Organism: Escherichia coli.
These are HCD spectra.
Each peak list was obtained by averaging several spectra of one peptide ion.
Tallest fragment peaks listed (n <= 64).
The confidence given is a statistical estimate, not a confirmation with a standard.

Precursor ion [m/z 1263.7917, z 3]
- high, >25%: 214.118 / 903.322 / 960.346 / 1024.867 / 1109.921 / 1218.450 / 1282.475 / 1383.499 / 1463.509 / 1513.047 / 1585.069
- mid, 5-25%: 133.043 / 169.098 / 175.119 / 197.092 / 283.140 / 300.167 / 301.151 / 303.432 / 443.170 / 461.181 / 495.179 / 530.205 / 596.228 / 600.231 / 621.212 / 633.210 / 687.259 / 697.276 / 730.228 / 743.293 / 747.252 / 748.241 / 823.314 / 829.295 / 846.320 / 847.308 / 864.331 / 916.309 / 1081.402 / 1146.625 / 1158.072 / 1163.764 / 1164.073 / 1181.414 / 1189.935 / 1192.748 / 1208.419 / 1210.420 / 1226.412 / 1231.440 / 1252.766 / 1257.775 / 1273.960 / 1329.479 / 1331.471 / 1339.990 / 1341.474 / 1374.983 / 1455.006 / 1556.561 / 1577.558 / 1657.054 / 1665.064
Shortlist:
1) VNSC(cam)C(cam)GSVC(cam)SDQGC(cam)GLENC(cam)C(cam)RPSC(cam)C(cam)QTTC(cam)C(cam)R 0.99
Modifications: carbamidomethylation on C4, carbamidomethylation on C5, carbamidomethylation on C9, carbamidomethylation on C14, carbamidomethylation on C19, carbamidomethylation on C20, carbamidomethylation on C24, carbamidomethylation on C25, carbamidomethylation on C29 and carbamidomethylation on C30
Formula: C136H225N51O56S10
Calculated mass: 3788.3533 Da
Share of listed intensity explained: 84%
Bonds covered: 24 of 30
Peak identities: imm(C(cam)) at 133.043 | y1 at 175.119 | b2-NH3 at 197.092 | b2 at 214.118 | b3-H2O at 283.140 | b3 at 301.151 | b4-H2O at 443.170 | b4 at 461.181 | y3 at 495.179 | y4 at 596.228 | b5 at 621.212 | internal PSC(cam)C(cam)Q at 633.210 | y5 at 697.276 | y11(2+) at 743.293 | b7-H2O at 747.252 | b7-NH3 at 748.241 | y12(2+) at 823.314 | b8-H2O at 846.320 | b8-NH3 at 847.308 | b8 at 864.331 | y13(2+) at 903.322 | y14(2+) at 960.346 | y15(2+) at 1024.867 | y16(2+) at 1081.402 | y17(2+) at 1109.921 | y18-NH3(2+) at 1181.414 | y18(2+) at 1189.935 | y29(3+) at 1192.748 | b11-H2O at 1208.419 | y19(2+) at 1218.450 | b11 at 1226.412 | prec-H2O(3+) at 1257.775 | y20-NH3(2+) at 1273.960 | y20(2+) at 1282.475 | y10 at 1329.479 | y21-NH3(2+) at 1331.471 | y21(2+) at 1339.990 | y22-NH3(2+) at 1374.983 | y22(2+) at 1383.499 | y23-NH3(2+) at 1455.006 | y23(2+) at 1463.509 | y24(2+) at 1513.047 | y25(2+) at 1556.561 | y26(2+) at 1585.069